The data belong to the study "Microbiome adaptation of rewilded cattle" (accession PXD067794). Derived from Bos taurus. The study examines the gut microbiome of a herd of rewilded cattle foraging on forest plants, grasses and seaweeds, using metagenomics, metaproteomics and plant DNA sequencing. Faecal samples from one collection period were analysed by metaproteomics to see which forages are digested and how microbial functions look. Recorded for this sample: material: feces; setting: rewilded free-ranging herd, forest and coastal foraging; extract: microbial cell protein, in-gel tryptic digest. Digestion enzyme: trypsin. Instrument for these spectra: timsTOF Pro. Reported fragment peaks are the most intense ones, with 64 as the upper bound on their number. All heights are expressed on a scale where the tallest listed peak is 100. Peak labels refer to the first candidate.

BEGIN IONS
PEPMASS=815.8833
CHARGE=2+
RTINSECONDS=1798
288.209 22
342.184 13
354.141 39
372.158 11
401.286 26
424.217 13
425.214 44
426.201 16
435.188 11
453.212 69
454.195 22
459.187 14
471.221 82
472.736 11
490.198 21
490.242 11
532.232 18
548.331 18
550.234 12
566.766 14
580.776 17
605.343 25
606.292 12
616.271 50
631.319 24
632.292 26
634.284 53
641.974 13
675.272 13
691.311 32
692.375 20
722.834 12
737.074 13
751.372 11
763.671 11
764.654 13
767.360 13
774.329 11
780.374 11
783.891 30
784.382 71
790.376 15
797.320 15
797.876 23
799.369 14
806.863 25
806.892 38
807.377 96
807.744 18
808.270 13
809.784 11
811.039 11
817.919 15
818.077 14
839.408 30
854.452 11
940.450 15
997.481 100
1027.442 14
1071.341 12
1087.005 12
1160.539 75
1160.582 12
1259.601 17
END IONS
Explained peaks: 401.286 (y3 +LIR), 548.331 (y4 +M[Oxidation]), 605.343 (y5 +G), 692.375 (y6 +S), 839.408 (y7 +M[Oxidation]), 940.450 (y8 +T), 997.481 (y9 +G), 1160.539 (y10 +Y), 580.776 (y10++), 1259.601 (y11 +V), 751.372 (y14++ +GGQ), 372.158 (b4), 471.221 (b5 +V), 634.284 (b6 +Y), 691.311 (b7 +G), 490.242 (y9-H2O++), 354.141 (b4-H2O), 453.212 (b5-H2O), 454.195 (b5-NH3), 616.271 (b6-H2O), 774.329 (b8-H2O), 606.292 (a6), 806.863 (precursor-H2O++), 807.377 (precursor-NH3++)
Call: EGGQVYGTM[Oxidation]SGM[Oxidation]LIR
Confidence: 99%
Theoretical neutral mass: 1629.7491 Da
Bonds covered: 10 of 14
Protein: Proteasome subunit beta type-9 (PSMB9, Q3SZC2)
Taxon: Bos taurus
Precursor neutral mass: 1629.752 Da
Order not fixed by the main ion series: G2-Q4, L13-R15